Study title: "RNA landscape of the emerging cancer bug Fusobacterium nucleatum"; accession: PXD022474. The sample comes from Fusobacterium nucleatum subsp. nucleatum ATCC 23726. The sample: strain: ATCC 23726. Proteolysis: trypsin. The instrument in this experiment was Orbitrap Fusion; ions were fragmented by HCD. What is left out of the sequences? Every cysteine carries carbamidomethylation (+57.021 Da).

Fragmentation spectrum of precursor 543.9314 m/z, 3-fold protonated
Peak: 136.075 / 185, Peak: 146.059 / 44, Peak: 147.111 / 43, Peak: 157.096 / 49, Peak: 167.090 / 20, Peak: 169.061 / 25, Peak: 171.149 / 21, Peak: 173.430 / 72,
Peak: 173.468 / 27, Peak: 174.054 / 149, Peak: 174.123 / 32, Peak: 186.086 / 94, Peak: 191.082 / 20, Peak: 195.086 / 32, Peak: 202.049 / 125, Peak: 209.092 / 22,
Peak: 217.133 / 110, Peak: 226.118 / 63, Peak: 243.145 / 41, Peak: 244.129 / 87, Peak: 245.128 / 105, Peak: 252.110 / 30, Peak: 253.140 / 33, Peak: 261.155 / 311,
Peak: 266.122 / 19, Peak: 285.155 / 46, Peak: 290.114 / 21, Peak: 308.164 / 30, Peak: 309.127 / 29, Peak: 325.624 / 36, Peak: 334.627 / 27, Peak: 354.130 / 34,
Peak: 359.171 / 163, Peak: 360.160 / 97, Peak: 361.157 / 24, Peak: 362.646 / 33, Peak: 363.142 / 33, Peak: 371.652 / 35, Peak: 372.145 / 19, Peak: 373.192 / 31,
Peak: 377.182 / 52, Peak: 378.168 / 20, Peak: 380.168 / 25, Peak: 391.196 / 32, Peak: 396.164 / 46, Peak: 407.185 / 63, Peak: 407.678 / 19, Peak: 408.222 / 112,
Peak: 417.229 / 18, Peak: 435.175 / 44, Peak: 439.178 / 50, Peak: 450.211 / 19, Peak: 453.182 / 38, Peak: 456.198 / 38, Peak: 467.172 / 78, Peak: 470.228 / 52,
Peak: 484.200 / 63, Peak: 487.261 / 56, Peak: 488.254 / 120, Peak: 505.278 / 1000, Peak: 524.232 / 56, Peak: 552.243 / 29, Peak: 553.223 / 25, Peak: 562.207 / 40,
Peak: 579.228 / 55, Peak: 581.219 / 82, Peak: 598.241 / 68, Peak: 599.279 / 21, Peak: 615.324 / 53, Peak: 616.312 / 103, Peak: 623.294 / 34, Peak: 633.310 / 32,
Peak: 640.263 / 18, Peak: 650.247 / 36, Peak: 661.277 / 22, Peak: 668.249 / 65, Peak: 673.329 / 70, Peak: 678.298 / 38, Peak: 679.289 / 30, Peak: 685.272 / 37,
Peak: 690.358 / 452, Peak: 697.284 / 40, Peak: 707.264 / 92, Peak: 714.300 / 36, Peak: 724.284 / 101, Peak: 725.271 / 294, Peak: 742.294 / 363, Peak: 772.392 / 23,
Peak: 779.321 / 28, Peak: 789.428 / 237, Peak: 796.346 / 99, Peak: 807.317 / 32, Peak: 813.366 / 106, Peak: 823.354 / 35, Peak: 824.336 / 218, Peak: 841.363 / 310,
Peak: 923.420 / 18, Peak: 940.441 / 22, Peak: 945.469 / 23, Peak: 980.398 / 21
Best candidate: W(+31.99)AGHNSGVVGQPFNK (90%)
Formula: C72H104N22O22
Error: +1.7 ppm
Share of listed intensity explained: 69%
Bonds covered: 11 of 14
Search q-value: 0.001
Protein: Major outer membrane protein (HMPREF0397_1003, D5RCR8)
Residues: 200-214
Order taken from the database: W1-A2, G3-H4, G10-Q11
Fragment assignments:
- 147.111: y1
- 261.155: y2
- 408.222: y3
- 505.278: y4
- 253.140: y4++
- 690.358: y6
- 789.428: y7
- 290.114: b2
- 484.200: b4
- 598.241: b5
- 685.272: b6
- 742.294: b7
- 371.652: b7++
- 841.363: b8
- 940.441: b9
- 243.145: y2-H2O
- 244.129: y2-NH3
- 391.196: y3-NH3
- 488.254: y4-NH3
- 616.312: y5-NH3
- 673.329: y6-NH3
- 772.392: y7-NH3
- 581.219: b5-NH3
- 668.249: b6-NH3
- 334.627: b6-NH3++
- 724.284: b7-H2O
- 725.271: b7-NH3
- 362.646: b7-H2O++
- 363.142: b7-NH3++
- 823.354: b8-H2O
- 824.336: b8-NH3
- 191.082: a1
- 456.198: a4
- 714.300: a7
- 813.366: a8
- 157.096: internal-GV
- 186.086: internal-GQ
- 217.133: internal-PF-CO
- 226.118: internal-QP
- 245.128: internal-PF
- 252.110: internal-HN
- 285.155: internal-VGQ
- 359.171: internal-PFN
- 380.168: internal-AGHN
- 396.164: internal-GHNS